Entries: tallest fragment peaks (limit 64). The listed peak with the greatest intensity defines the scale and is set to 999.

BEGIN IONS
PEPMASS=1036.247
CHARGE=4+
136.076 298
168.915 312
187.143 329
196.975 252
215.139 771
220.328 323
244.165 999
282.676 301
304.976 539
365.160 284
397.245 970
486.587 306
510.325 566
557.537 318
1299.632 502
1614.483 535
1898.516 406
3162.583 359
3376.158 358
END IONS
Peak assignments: 136.076 (imm Y); 187.143 (a2); 215.139 (b2); 244.165 (y2); 397.245 (b4-18); 510.325 (b5-18); 1299.632 (y12)
Shortlist:
* TILSLPLDENDEENPETAVTAENLAYM[+15.9949]IYTSGTTGQPK 0.60
Neutral mass: 4140.959 Da

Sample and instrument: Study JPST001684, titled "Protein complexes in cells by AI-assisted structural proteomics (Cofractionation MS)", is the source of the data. Organism: Bacillus subtilis subsp. subtilis str. 168. Conditions of this sample: strain: 168. Proteolytic enzyme: trypsin. Mass spectrometer: Q Exactive.